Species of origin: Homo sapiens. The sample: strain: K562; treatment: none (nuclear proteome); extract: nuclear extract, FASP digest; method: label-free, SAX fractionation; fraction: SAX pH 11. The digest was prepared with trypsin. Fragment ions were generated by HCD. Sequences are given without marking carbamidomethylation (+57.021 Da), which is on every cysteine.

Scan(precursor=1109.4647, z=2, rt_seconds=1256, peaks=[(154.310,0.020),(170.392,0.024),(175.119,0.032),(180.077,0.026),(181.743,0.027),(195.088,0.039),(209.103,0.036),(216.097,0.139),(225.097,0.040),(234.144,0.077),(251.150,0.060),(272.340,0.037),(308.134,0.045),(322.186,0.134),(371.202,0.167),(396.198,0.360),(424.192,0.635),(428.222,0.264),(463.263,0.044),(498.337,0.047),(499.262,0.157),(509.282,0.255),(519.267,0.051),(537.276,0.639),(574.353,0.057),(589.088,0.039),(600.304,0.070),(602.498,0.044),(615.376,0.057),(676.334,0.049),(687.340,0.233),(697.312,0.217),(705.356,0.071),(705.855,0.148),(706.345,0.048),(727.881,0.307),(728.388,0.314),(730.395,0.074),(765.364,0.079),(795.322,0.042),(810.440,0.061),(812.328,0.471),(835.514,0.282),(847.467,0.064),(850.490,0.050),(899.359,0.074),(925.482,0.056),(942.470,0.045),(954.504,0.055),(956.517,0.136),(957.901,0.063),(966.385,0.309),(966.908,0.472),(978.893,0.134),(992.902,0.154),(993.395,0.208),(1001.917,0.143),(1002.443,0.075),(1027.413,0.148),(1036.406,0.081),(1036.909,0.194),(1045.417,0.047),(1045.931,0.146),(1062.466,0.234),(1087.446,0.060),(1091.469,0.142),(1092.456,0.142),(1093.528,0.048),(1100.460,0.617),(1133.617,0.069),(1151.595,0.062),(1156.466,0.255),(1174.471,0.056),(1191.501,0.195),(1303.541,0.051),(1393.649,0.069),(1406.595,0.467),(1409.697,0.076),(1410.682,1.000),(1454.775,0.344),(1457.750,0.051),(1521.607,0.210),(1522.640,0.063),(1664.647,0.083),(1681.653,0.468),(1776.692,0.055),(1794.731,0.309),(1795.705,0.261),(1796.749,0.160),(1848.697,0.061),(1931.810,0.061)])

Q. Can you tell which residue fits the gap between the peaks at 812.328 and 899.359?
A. The distance between the peaks is 87.031, which fits the residue mass of serine (S), 87.032.

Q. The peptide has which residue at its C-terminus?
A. Residue: lysine (K).

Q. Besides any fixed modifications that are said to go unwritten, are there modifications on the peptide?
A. No modification to report.

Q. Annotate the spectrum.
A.
234.144,y2 +SK
371.202,y3 +H
428.222,y4 +G
499.262,y5 +A
600.304,y6 +T
687.340,y7 +S
1062.466,y10 +TNC
1191.501,y11 +E
1406.595,y13 +SQ
1521.607,y14 +D
1681.653,y15 +C
1794.731,y16 +L
1931.810,y17 +H
966.385,y17(2+)
1001.917,y18(2+) +A
216.097,b3 +SGA
424.192,b5 +AH
537.276,b6 +L
697.312,b7 +C
812.328,b8 +D
899.359,b9 +S
1027.413,b10 +Q
1156.466,b11 +E
992.902,b19(2+)
1036.406,b20(2+) +S
1045.417,y10-17
1174.471,y11-17
1664.647,y15-17
1776.692,y16-18
957.901,y17-17(2+)
993.395,y18-17(2+)
519.267,b6-18
396.198,a5
509.282,a6
1100.460,precursor-18(2+)
195.088,int GH
209.103,int AH
225.097,int HS
251.150,int HL
322.186,int AHL
1036.909,b20(2+) 13C

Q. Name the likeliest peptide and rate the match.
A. SGAAHLCDSQETNCSTAGHSK
Reliability: 99%

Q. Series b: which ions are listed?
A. b3, b5, b6, b7, b8, b9, b10, b11, b19 and b20.

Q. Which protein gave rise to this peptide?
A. Ubiquitin carboxyl-terminal hydrolase 36 (USP36, Q9P275), residues 632 to 652.